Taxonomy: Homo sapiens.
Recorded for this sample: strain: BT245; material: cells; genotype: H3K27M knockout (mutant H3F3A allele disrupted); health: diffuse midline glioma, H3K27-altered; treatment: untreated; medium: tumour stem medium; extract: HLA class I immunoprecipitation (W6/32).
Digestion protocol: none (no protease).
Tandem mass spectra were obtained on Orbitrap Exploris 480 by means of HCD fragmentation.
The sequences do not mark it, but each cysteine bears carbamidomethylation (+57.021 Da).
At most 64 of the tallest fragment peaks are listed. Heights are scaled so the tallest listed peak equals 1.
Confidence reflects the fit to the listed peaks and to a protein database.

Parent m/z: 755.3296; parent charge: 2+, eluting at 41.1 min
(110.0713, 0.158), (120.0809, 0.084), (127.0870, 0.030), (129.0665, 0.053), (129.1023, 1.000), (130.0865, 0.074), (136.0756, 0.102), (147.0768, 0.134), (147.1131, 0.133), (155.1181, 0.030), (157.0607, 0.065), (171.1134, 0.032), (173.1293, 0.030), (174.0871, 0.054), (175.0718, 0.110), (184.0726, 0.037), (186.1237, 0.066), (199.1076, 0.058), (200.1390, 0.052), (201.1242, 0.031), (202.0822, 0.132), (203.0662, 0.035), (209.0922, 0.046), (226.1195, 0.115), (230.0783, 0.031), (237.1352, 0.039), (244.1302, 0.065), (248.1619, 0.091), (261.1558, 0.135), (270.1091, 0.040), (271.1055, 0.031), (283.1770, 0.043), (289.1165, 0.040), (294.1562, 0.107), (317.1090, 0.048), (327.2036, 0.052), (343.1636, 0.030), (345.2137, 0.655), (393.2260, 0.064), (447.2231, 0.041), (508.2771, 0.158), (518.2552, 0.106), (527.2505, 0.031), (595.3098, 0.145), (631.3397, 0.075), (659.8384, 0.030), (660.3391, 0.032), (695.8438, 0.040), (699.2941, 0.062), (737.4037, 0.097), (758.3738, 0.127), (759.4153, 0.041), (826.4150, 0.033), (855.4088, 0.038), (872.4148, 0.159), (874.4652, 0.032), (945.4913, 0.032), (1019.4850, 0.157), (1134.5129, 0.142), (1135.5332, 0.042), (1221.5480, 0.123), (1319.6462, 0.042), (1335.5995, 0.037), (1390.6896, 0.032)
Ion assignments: 147.1131: y1 | 248.1619: y2 | 345.2137: y3 | 508.2771: y4 | 595.3098: y5 | 758.3738: y6 | 872.4148: y7 | 1019.4850: y8 | 1134.5129: y9 | 1221.5480: y10 | 1335.5995: y11 | 175.0718: b2 | 289.1165: b3 | 129.1023: y1-H2O | 130.0865: y1-NH3 | 327.2036: y3-H2O | 157.0607: b2-H2O | 271.1055: b3-H2O | 147.0768: a2 | 171.1134: PT-CO internal | 174.0871: SN-CO internal | 184.0726: SN-H2O internal | 199.1076: PT internal | 202.0822: SN internal | 203.0662: SD internal | 317.1090: NSD internal | 120.0809: imm. F | 136.0756: imm. Y
Top hit: SSNSDFNYSYPTK
Match confidence: confident
Modified residues: none
Formula: C66H92N16O25
Calculated mass: 1508.6420 Da
Precursor error: +1.8 ppm
Explained intensity: 67%
From protein: Sodium-coupled neutral amino acid symporter 2 (SLC38A2, Q96QD8)
Residues: 21-33
Taxon: Homo sapiens
Observed mass: 1508.645 Da